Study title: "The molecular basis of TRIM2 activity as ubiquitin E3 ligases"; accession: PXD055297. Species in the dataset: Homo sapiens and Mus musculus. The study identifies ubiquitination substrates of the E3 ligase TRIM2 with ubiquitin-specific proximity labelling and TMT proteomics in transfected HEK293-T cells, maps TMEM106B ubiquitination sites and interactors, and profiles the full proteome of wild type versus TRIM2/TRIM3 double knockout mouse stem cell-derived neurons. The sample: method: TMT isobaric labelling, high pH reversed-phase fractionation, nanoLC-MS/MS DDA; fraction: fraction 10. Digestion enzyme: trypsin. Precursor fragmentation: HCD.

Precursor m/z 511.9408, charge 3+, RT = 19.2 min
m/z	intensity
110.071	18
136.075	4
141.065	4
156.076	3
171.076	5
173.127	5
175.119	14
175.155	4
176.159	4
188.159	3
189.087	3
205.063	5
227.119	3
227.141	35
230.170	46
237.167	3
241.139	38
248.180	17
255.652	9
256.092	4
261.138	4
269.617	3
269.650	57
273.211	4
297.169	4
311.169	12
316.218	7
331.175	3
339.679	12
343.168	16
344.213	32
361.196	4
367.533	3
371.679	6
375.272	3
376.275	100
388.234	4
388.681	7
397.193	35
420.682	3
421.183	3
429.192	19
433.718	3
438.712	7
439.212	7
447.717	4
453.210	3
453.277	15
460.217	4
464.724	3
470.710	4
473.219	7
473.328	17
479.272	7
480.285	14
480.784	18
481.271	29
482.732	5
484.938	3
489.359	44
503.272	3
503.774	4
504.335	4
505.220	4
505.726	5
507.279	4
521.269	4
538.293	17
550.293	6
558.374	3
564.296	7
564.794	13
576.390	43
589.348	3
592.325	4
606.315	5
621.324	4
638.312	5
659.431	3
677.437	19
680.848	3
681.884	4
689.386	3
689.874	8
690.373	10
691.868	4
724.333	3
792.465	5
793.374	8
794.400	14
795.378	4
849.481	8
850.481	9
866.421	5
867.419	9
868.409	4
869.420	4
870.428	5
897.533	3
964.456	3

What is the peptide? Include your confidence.
1. (tmt)-NHGM(ox)GDTSIK(tmt), probability 99%

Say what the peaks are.
110.071  immonium H
171.076  internal TS-H2O
189.087  internal TS
205.063  internal GM(ox)
230.170  intact tag
241.139  b2++
261.138  b3-NH3++
269.650  b3++
316.218  a1
343.168  b4++
344.213  b1
371.679  b5++
376.275  y1
420.682  b6-NH3++
429.192  b6++
453.277  a2
470.710  b7-H2O++
481.271  b2
489.359  y2
521.269  b3-NH3
538.293  b3
576.390  y3
659.431  y4-H2O
677.437  y4
724.333  b5-H2O
792.465  y5
793.374  b6-CH4SO
849.481  y6

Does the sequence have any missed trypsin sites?
Zero missed sites.

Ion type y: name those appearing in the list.
y1, y2, y3, y4, y5 and y6.

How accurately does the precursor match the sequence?
Taking 511.9414 as the calculated m/z, the error equals -1.1 ppm.

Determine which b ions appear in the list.
b1, b2, b3, b4, b5 and b6.